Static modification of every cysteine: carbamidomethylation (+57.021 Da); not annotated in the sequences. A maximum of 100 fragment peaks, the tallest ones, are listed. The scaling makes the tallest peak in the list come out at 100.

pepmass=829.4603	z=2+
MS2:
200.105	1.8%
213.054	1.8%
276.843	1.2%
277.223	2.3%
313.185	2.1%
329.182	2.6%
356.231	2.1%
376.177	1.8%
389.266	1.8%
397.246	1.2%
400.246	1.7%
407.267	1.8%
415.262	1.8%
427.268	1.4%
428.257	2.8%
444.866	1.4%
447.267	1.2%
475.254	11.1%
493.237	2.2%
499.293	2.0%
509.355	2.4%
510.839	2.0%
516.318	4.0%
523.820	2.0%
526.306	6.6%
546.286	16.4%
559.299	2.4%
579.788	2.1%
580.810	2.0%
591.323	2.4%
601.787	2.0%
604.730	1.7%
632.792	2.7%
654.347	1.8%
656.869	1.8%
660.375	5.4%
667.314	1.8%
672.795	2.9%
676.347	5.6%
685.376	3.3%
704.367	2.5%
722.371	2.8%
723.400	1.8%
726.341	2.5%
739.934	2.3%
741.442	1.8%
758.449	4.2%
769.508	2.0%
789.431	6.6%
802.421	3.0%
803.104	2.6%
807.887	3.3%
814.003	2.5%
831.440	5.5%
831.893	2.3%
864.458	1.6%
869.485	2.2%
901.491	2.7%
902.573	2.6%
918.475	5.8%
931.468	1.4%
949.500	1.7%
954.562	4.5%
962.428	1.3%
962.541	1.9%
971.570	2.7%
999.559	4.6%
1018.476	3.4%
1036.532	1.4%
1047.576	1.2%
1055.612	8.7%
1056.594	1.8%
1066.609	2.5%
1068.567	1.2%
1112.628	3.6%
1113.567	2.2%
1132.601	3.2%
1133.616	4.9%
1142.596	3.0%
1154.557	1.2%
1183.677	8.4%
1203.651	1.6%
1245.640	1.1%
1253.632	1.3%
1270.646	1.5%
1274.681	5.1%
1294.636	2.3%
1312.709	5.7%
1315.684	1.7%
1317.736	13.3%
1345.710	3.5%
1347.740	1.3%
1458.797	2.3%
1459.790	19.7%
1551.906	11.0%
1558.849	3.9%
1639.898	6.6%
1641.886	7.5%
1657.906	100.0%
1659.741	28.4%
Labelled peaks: b2 = 200.105; b3 = 313.185; y5-NH3 = 499.293; y5 = 516.318; b6 = 526.306; y6 = 676.347; b7-NH3 = 723.400; y7 = 789.431; b8 = 869.485; y8 = 918.475; y9 = 1132.601; b10 = 1142.596; y10 = 1203.651; b11-NH3 = 1253.632; b11 = 1270.646; y11 = 1274.681; y12 = 1345.710; y13 = 1458.797; prec = 1657.906
Suggested sequence: AQIAAAK[hydroxyisobutyryl]EICQAIGK
Chance of being right: 40%

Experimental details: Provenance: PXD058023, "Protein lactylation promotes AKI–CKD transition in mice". The sample under study is from Mus musculus. Kidney tissue ground in liquid nitrogen and lysed in 8 M urea with deacetylase inhibitors (NAM, TSA). Proteins reduced with DTT, alkylated with iodoacetamide and digested with trypsin. Lactyl-lysine peptides enriched, analysed by LC-MS/MS on a timsTOF Pro. The sample: material: kidney. Digestion of the proteins employed trypsin. Mass spectrometer used: timsTOF Pro. Note that fragments of known charge are reported as if singly charged.